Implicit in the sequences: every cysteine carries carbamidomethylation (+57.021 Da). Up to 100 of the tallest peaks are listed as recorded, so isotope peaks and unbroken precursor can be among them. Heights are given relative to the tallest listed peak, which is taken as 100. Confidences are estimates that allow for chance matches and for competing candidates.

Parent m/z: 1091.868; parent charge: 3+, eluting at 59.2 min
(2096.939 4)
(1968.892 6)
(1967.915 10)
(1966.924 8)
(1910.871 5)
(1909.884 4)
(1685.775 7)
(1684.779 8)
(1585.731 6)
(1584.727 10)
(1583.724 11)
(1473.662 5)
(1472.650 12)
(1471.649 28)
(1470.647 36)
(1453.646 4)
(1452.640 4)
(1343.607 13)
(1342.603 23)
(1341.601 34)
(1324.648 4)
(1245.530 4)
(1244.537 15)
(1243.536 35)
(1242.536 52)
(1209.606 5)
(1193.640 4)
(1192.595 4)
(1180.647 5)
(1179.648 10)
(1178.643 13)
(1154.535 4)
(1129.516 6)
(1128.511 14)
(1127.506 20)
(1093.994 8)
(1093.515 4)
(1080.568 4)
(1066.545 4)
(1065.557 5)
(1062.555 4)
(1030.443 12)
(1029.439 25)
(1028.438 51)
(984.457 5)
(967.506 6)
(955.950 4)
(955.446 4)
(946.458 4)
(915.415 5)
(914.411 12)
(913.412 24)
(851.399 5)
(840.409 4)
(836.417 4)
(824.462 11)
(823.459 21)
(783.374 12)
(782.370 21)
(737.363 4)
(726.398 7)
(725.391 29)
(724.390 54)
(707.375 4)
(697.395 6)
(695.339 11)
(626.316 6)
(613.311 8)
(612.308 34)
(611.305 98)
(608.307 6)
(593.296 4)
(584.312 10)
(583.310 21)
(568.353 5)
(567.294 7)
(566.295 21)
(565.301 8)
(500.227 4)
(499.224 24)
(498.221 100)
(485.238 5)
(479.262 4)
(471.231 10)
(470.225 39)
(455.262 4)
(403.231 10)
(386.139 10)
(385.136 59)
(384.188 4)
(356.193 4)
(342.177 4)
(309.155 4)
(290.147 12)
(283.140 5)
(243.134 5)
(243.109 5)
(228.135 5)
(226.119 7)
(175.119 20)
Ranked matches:
1. [Gln->pyro-Glu]-QTGDLILVQNLEGPQTLEVDVDMSEYLDR (99%)
Elemental formula: C141H225N35O52S; Theoretical neutral mass: 3272.5759 Da; Matched intensity: 91%; From protein: Fibulin-7 (FBLN7, Q53RD9); Species: Homo sapiens; Measured neutral mass: 3272.582 Da
Assigned peaks: 175.119 -> y1, 290.147 -> y2, 403.231 -> y3, 566.295 -> y4, 695.339 -> y5, 782.370 -> y6, 913.412 -> y7, 1028.438 -> y8, 1127.506 -> y9, 1242.536 -> y10, 1341.601 -> y11, 1470.647 -> y12, 1583.724 -> y13, 1684.779 -> y14, 1909.884 -> y16, 955.446 -> y16++, 1966.924 -> y17, 385.136 -> b4, 498.221 -> b5, 611.305 -> b6, 724.390 -> b7, 823.459 -> b8, 1065.557 -> b10, 1178.643 -> b11, 1452.640 -> y12-H2O, 593.296 -> b6-H2O, 470.225 -> a5, 583.310 -> a6, 226.119 -> internal PQ, 228.135 -> internal VQ, 243.109 -> internal QN, 243.134 -> internal LE, 283.140 -> internal GPQ, 342.177 -> internal VQN, 356.193 -> internal QNL, 384.188 -> internal GPQT, 455.262 -> internal LVQN, 485.238 -> internal QNLE, 386.139 -> b4 isotope, 471.231 -> a5 isotope, 499.224 -> b5 isotope, 500.227 -> b5 2nd isotope, 567.294 -> y4 isotope, 584.312 -> a6 isotope, 612.308 -> b6 isotope, 613.311 -> b6 2nd isotope, 725.391 -> b7 isotope, 726.398 -> b7 2nd isotope, 783.374 -> y6 isotope, 824.462 -> b8 isotope, 914.411 -> y7 isotope, 915.415 -> y7 2nd isotope, 955.950 -> y16++ isotope, 1029.439 -> y8 isotope, 1030.443 -> y8 2nd isotope, 1128.511 -> y9 isotope, 1129.516 -> y9 2nd isotope, 1179.648 -> b11 isotope, 1180.647 -> b11 2nd isotope, 1243.536 -> y10 isotope, 1244.537 -> y10 2nd isotope, 1245.530 -> y10 3rd isotope, 1342.603 -> y11 isotope, 1343.607 -> y11 2nd isotope, 1453.646 -> y12-H2O isotope, 1471.649 -> y12 isotope, 1472.650 -> y12 2nd isotope, 1473.662 -> y12 3rd isotope, 1584.727 -> y13 isotope, 1585.731 -> y13 2nd isotope, 1685.775 -> y14 isotope, 1910.871 -> y16 isotope, 1967.915 -> y17 isotope

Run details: Sampled organism(s): Homo sapiens. Cleaved with trypsin. Fragmentation by HCD.